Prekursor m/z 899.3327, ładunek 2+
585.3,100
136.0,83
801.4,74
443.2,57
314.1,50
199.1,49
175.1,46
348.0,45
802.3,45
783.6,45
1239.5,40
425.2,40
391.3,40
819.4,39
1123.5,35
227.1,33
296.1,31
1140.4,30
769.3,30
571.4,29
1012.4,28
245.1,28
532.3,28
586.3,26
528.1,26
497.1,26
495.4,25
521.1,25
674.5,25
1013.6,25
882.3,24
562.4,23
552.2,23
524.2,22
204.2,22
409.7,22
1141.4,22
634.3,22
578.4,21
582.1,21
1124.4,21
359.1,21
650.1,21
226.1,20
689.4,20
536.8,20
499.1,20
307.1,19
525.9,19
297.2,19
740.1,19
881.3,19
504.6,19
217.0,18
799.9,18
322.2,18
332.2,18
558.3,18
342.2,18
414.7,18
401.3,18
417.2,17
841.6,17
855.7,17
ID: EDSEVQNES(+79.97)DGHTDR, probability 95%
Mods: phosphorylation on S9; Formula: C65H101N22O36P; Monoisotopic mass: 1796.6486 Da; Mass error: +1.2 ppm; Share of listed intensity explained: 31%; Bond coverage: 5 of 14; Species: Mus musculus; Stretches of unproven order: E1-D2, E4-D10, G11-H12, T13-D14
Ions assigned: 175.1 -> y1; 227.1 -> b2-18; 245.1 -> b2; 314.1 -> b3-18; 332.2 -> b3; 391.3 -> y3; 443.2 -> b4-18; 532.3 -> a5; 585.3 -> y5; 586.3 -> y5+i; 769.3 -> y7-98; 1012.4 -> y9-98; 1140.4 -> y10-98; 1141.4 -> y10-98+i; 1239.5 -> y11-98

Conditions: Derived from Mus musculus. What were the spectra measured on? Orbitrap Fusion Lumos. MS2 resolution: low (0.5 m/z tolerance).